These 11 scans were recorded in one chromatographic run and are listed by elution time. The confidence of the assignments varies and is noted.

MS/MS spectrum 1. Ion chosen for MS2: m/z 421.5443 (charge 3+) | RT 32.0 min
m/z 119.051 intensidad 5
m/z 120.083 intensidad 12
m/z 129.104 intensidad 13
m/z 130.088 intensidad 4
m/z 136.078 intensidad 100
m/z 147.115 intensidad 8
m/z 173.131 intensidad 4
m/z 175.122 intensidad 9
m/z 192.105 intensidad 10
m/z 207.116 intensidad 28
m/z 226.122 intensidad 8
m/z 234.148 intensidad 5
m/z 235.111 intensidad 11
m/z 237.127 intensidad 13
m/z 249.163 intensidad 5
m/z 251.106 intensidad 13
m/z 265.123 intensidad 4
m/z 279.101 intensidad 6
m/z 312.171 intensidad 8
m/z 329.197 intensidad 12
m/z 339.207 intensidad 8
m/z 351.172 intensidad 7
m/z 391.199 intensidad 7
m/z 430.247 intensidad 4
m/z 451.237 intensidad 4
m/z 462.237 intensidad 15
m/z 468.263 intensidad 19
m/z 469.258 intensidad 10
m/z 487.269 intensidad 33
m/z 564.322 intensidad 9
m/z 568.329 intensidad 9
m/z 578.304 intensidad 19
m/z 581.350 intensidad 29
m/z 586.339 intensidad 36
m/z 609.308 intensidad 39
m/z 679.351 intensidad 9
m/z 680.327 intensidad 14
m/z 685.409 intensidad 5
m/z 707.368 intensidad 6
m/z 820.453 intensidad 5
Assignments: 147.115 y1 +K, 707.368 y6, 820.453 y7 +L, 279.101 b2 +YD, 129.104 y1-H2O, 130.088 y1-NH3, 251.106 a2, 136.078 imm. Y
Proposed peptide: YDYLEDTSKK isolated at M+1, good, 85%
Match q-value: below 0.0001 | Species: Brochothrix thermosphacta

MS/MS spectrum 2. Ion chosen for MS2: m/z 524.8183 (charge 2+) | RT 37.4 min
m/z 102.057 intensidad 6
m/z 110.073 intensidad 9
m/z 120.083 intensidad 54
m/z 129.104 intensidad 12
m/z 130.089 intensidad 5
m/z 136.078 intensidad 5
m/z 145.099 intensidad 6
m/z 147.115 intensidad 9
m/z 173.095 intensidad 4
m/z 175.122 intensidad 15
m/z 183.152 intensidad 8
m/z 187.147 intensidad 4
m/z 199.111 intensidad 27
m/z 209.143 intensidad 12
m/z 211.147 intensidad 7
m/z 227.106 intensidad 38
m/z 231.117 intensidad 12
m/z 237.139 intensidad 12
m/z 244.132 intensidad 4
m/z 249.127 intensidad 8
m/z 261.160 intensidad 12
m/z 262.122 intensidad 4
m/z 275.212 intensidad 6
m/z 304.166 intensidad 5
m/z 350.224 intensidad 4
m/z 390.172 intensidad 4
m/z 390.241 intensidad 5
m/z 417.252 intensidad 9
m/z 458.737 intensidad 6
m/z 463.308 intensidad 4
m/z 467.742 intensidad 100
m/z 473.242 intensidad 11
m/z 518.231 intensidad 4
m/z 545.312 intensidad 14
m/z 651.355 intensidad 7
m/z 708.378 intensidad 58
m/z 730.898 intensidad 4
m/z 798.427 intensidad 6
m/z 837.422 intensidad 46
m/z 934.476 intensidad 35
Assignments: 147.115 y1 +K, 261.160 y2 +N, 473.242 y4 +PN(deam), 237.139 b2 +HV, 350.224 b3 +I, 463.308 b4 +I, 129.104 y1-H2O, 130.089 y1-NH3, 244.132 y2-NH3, 209.143 a2, 110.073 imm. H
Proposed peptide: HVIILPN(deam)NK, good, 85%
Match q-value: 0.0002

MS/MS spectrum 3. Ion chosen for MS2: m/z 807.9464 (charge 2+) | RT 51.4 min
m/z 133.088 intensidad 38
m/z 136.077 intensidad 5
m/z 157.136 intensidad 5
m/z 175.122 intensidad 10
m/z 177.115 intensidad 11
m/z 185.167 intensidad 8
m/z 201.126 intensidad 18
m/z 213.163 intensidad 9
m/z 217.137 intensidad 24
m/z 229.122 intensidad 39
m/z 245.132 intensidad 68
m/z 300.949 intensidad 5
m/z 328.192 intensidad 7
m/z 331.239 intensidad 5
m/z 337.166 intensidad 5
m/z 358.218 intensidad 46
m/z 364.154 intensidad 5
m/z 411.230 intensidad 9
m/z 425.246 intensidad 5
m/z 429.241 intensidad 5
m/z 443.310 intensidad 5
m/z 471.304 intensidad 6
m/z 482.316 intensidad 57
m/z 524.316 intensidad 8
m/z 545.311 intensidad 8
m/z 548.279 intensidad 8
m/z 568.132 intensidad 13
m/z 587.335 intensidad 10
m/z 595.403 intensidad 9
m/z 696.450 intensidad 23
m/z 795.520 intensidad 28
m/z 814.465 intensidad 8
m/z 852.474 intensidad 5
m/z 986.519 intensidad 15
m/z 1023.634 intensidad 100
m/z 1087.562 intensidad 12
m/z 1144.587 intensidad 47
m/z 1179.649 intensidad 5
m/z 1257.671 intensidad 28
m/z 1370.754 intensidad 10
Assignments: 175.122 y1 +R, 587.335 y6, 814.465 y8 +NI, 986.519 y10 +GD, 1087.562 y11 +T, 1144.587 y12 +G, 1257.671 y13 +I, 1370.754 y14 +I, 245.132 b2 +PF, 358.218 b3 +I, 471.304 b4 +I, 217.137 a2, 443.310 a4
Proposed peptide: PFIIGTGDNIGVNAAR, firm, 99%
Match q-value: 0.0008 | Species: Brochothrix thermosphacta

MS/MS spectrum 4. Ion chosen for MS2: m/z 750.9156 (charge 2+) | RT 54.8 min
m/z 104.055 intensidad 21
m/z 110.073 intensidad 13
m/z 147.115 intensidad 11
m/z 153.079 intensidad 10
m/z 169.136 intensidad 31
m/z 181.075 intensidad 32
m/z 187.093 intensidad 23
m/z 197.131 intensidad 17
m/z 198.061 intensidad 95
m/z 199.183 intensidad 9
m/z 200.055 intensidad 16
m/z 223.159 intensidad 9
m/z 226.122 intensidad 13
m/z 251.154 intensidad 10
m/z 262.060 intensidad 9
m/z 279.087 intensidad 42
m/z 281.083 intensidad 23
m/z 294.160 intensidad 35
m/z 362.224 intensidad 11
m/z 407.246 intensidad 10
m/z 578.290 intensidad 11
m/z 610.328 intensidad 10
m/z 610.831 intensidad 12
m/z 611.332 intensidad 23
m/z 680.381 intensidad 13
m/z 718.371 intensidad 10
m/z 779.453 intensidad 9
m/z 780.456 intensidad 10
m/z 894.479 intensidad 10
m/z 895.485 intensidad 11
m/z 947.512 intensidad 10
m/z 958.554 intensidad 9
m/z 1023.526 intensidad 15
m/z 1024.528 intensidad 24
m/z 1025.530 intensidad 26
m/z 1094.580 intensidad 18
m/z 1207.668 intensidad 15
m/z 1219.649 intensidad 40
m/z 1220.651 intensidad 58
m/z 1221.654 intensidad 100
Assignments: 147.115 y1 +K, 947.512 y9, 1094.580 y10 +F, 1207.668 y11 +I, 181.075 b1 +(carb)-H, 294.160 b2 +I, 407.246 b3 +I, 153.079 a1, 104.055 imm. M, 110.073 imm. H
Proposed peptide: (carb)-HIIFSVANQAVMK, tentative, 40%

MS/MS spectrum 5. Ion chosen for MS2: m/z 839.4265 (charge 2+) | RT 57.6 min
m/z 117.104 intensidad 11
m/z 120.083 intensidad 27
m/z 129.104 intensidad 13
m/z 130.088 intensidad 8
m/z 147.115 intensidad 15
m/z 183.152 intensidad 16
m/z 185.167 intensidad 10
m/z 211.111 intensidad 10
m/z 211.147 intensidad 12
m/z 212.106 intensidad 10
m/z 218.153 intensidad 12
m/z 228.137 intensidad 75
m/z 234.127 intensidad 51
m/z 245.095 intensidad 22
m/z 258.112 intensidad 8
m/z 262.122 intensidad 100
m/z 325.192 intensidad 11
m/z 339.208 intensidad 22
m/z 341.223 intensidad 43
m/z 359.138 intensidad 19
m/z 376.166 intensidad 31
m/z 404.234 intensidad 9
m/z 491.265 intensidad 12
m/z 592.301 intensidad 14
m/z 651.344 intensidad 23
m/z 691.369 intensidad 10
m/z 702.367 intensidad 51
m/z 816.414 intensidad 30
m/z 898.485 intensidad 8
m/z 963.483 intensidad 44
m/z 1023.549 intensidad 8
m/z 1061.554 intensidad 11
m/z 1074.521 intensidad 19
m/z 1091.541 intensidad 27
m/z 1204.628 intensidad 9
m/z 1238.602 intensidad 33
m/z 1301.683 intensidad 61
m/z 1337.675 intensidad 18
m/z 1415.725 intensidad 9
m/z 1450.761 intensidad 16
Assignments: 147.115 y1 +K, 218.153 y2 +A, 404.234 y3 +W, 491.265 y4 +S, 702.367 y6 +PN, 816.414 y7 +N, 963.483 y8 +F, 1091.541 y9 +Q, 1204.628 y10 +L, 1301.683 y11 +P, 651.344 y11 2+, 1415.725 y12 +N, 262.122 b2 +NF, 376.166 b3 +N, 129.104 y1-H2O, 130.088 y1-NH3, 1074.521 y9-NH3, 245.095 b2-NH3, 359.138 b3-NH3, 234.127 a2, 183.152 int. PL-CO, 211.147 int. PL, 212.106 int. NP, 325.192 int. NPL, 339.208 int. PLQ, 120.083 imm. F
Proposed peptide: NFNPLQFNPNSWAK isolated at M+1, firm, 99%
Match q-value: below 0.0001 | Species: Brochothrix thermosphacta

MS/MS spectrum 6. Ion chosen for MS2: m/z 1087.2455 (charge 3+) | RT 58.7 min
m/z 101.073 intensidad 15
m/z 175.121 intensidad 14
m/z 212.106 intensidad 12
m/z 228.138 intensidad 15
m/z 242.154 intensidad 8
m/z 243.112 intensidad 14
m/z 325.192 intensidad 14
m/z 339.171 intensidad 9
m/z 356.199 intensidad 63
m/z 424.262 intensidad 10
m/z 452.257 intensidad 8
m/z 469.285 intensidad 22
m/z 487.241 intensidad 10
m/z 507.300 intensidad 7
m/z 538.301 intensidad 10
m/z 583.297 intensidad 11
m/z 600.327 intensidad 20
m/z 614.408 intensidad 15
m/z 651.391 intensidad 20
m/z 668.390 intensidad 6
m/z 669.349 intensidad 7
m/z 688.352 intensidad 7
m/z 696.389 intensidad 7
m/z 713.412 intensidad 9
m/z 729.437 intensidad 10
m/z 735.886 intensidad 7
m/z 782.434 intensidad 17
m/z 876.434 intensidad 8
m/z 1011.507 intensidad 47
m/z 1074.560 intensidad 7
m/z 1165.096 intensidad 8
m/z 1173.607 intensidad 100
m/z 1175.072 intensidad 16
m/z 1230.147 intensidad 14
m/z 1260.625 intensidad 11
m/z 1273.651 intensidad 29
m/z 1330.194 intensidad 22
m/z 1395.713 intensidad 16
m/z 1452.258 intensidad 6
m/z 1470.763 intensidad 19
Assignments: 175.121 y1 +R, 614.408 y5, 729.437 y6 +D, 1074.560 y9 +TED, 1260.625 y11 +GE, 1470.763 y13 +PI, 735.886 y13 2+, 1011.507 y18 2+, 1173.607 y21 2+ +PNI, 1230.147 y22 2+ +I, 1273.651 y23 2+ +S, 1330.194 y24 2+ +L, 1395.713 y25 2+ +M, 1452.258 y26 2+ +L, 228.138 b2 +LN, 356.199 b3 +Q, 469.285 b4 +L, 600.327 b5 +M, 713.412 b6 +L, 1165.096 y21-NH3 2+, 339.171 b3-NH3, 452.257 b4-NH3, 583.297 b5-NH3, 696.389 b6-NH3, 782.434 b7-H2O, 212.106 int. PN, 242.154 int. QL, 243.112 int. NQ, 325.192 int. IPN, 487.241 int. NQLM, 688.352 int. PNIPHE, 101.073 imm. Q
Proposed peptide: LNQLMLSIPNIPHESTPIGETEDDNIVIR isolated at M+1, good, 90%
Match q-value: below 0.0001 | Species: Brochothrix thermosphacta

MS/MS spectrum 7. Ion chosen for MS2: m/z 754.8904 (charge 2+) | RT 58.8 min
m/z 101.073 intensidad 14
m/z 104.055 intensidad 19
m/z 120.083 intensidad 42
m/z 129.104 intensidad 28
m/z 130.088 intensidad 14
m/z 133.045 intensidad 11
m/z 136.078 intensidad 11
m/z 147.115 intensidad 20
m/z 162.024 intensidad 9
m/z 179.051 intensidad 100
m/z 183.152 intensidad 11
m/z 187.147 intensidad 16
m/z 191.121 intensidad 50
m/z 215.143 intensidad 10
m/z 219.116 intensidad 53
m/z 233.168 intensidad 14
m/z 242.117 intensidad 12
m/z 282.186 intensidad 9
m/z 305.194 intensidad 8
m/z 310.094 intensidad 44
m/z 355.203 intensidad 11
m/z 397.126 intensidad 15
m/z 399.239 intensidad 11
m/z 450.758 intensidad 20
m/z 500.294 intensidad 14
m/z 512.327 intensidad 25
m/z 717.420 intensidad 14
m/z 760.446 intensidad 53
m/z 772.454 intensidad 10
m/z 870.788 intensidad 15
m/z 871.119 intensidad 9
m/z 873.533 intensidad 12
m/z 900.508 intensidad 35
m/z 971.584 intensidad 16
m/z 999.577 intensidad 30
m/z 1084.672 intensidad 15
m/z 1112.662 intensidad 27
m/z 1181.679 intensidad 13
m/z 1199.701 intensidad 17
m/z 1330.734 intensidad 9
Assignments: 179.051 y1 +C(cam), 310.094 y2 +M, 397.126 y3 +S, 399.239 b3 +RLE, 512.327 b4 +L, 772.454 b6 +PY, 900.508 b7 +Q, 450.758 b7 2+, 999.577 b8 +V, 500.294 b8 2+, 1112.662 b9 +L, 1199.701 b10 +S, 1330.734 b11 +M, 1181.679 b10-H2O, 971.584 a8, 1084.672 a9, 101.073 imm. Q, 104.055 imm. M, 133.045 imm. C(cam), 136.078 imm. Y
Proposed peptide: RLELPYQVLSMC(cam), firm, 99%
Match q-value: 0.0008 | Species: Brochothrix thermosphacta

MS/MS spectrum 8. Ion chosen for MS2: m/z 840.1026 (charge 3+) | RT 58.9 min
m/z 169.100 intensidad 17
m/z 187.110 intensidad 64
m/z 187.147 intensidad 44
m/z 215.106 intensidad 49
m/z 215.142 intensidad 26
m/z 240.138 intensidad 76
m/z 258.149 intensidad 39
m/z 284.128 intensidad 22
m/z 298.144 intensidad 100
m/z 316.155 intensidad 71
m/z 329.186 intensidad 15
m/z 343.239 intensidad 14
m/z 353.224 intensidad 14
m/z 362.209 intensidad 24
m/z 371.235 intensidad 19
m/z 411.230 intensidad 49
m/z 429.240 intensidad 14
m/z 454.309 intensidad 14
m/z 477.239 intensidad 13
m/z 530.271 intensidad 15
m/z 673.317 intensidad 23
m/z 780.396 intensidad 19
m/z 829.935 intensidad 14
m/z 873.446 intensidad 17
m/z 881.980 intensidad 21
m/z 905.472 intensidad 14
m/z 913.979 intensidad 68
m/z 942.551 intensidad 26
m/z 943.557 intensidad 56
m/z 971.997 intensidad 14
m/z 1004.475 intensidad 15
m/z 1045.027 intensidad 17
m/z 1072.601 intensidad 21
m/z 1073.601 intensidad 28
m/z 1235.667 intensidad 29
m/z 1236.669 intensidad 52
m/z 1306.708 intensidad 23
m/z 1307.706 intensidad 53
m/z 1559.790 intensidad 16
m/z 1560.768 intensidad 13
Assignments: 673.317 y5, 1004.475 y8 +MTV, 1559.790 y14, 780.396 y14 2+, 829.935 y15 2+ +V, 913.979 y17 2+ +PA, 1045.027 y19 2+ +FD, 215.106 b2 +DV, 316.155 b3 +T, 429.240 b4 +I, 881.980 y17-CH4SO 2+, 905.472 y17-NH3 2+, 298.144 b3-H2O, 411.230 b4-H2O, 187.110 a2, 169.100 int. PA, 187.147 int. TI-CO, 215.142 int. TI, 240.138 int. VGT-H2O, 258.149 int. VGT, 284.128 int. DPA, 329.186 int. AVGT, 477.239 int. TIFD
Proposed peptide: DVTIFDPAVGTGNLLMTVHNQM(ox)K isolated at M+1, good, 85%
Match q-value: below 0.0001 | Species: Brochothrix thermosphacta

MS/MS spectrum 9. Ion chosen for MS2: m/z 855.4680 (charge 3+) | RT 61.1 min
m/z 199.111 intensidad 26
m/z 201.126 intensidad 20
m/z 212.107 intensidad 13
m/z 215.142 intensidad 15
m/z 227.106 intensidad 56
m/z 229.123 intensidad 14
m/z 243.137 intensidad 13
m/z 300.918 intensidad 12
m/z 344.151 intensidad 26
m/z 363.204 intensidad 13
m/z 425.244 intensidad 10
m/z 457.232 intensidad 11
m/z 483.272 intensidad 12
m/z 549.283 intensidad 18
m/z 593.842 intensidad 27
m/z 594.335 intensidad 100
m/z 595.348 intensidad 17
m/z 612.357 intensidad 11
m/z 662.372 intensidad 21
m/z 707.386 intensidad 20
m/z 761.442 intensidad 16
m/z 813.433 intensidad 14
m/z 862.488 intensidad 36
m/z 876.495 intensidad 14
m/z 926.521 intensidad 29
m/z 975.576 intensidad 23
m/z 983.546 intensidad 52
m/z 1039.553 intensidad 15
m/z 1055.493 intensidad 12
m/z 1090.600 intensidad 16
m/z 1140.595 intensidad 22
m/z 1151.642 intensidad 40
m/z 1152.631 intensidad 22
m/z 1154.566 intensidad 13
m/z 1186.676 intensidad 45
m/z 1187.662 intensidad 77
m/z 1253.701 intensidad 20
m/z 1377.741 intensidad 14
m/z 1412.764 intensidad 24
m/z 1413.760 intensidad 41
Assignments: 363.204 y3 +STR, 549.283 y4 +W, 662.372 y5 +L, 761.442 y6 +V, 862.488 y7 +T, 975.576 y8 +L, 1090.600 y9 +N(deam), 1187.662 y10 +P, 594.335 y10 2+, 1413.760 y12 +PE, 707.386 y12 2+, 876.495 y16 2+, 1152.631 y21 2+, 612.357 b5, 813.433 b7 +SN, 926.521 b8 +L, 983.546 b9 +G, 1151.642 b11 +PA, 1377.741 b13 +PE, 483.272 b9-H2O 2+, 199.111 int. PE-CO, 201.126 int. LS, 215.142 int. TL, 227.106 int. PE, 229.123 int. N(deam)L
Proposed peptide: FLHTLSNLGPAPEPN(deam)LTVLWSTR, firm, 98%
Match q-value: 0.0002

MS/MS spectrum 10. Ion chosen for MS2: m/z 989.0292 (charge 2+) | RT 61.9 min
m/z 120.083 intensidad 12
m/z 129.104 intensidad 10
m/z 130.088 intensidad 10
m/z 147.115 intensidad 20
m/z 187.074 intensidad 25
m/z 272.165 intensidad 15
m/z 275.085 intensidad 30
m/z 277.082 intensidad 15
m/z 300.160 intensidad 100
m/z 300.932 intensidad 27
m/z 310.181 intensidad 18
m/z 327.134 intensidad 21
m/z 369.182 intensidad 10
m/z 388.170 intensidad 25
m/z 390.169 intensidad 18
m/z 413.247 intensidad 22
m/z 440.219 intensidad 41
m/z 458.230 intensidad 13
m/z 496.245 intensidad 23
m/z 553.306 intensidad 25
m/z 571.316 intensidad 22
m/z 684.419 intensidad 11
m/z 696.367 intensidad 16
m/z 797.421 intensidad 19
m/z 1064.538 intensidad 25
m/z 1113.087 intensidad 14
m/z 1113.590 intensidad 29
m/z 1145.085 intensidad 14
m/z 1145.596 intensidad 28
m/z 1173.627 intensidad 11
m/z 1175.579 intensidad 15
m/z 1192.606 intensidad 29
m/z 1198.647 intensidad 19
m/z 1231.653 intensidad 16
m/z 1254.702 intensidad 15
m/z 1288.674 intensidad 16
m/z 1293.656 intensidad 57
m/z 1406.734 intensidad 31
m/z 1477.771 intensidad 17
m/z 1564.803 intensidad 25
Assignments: 147.115 y1 +K, 310.181 y2 +Y, 496.245 y4 +DA, 696.367 y6 +SI, 797.421 y7 +T, 1064.538 y10 +N(-nh3)GI, 1192.606 y11 +Q, 1293.656 y12 +T, 1406.734 y13 +L, 1477.771 y14 +A, 1564.803 y15 +S, 187.074 b2 +DA, 300.160 b3 +L, 413.247 b4 +L, 571.316 b6 +SA, 129.104 y1-H2O, 130.088 y1-NH3, 1175.579 y11-NH3, 553.306 b6-H2O, 272.165 a3, 327.134 int. TQN(-nh3), 369.182 int. N(-nh3)GIT, 440.219 int. LTQN(-nh3)
Proposed peptide: DALLSALTQN(-nh3)GITSIDAYK, fair, 70%

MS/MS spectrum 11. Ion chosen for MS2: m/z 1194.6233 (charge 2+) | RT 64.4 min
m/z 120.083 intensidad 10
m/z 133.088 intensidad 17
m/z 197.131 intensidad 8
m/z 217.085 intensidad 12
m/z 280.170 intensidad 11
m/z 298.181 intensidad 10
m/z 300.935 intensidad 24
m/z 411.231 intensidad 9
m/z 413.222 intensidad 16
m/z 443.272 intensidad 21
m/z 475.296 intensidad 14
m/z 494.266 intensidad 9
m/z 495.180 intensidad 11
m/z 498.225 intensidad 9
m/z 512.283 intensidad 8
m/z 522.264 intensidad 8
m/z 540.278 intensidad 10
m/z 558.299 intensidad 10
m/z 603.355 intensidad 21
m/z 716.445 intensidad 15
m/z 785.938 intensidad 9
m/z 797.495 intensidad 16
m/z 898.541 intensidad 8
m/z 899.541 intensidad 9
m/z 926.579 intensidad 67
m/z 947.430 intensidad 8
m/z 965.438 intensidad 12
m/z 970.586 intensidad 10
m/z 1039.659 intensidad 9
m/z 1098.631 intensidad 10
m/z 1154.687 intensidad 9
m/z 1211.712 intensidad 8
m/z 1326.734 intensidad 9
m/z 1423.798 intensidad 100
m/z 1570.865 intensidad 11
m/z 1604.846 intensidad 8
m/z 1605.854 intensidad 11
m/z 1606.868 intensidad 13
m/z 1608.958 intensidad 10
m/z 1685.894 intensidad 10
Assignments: 475.296 y5, 603.355 y6 +Q, 716.445 y7 +I, 926.579 y9 +PI, 1039.659 y10 +I, 1154.687 y11 +D, 1326.734 y13 +GD, 1423.798 y14 +P, 1570.865 y15 +F, 785.938 y15 2+, 1685.894 y16 +D, 411.231 b4, 540.278 b5 +E, 965.438 b8 +YDF, 522.264 b5-H2O, 947.430 b8-H2O, 217.085 int. SE, 495.180 int. SEYD, 498.225 int. PGDDI, 120.083 imm. F
Proposed peptide: D(-h2o)LLSEYDFPGDDIPIIQGSALK, speculative, 20%; alternatively DLLS(-h2o)EYDFPGDDIPIIQGSALK, speculative, 10%; alternatively DLLSE(-h2o)YDFPGDDIPIIQGSALK, speculative, 10%

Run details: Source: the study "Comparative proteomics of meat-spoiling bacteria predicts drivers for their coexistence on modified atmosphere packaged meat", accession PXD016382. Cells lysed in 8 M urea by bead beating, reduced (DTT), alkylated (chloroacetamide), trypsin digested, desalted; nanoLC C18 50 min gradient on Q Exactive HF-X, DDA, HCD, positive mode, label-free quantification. Experimental condition: material: bacterial cells; medium: meat simulation medium; time: exponential growth phase. The proteins were cleaved with trypsin. Tandem mass spectra were obtained on Q Exactive HF-X by means of HCD fragmentation.